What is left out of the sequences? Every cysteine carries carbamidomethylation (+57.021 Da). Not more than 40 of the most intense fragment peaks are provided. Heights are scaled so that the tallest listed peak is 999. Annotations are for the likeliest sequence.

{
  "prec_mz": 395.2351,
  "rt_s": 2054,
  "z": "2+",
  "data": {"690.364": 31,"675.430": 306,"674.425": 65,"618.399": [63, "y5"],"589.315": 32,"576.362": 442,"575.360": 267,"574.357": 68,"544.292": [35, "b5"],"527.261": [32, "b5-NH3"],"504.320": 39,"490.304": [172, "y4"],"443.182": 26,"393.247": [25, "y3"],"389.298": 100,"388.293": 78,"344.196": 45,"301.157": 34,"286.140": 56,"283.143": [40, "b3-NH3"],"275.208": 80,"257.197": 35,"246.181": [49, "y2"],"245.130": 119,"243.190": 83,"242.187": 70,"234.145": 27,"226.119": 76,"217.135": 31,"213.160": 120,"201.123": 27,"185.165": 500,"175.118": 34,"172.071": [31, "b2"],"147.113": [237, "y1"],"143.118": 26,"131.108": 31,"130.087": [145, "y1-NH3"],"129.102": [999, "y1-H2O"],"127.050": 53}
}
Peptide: GNKPFVK
Posterior probability: 0.99
Mods: none
Molecular formula: C37H60N10O9
Calculated mass: 788.4545 Da
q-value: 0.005
From protein: MIOREX complex component 9 (MRX9, Q07349)
Residues: 118-124
Precursor neutral mass: 788.456 Da
Order not shown by the fragments: G1-N2

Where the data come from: The material is from Saccharomyces cerevisiae. Experimental condition: material: mitochondria. For digestion, trypsin was used. MS instrument: Orbitrap Exploris 480.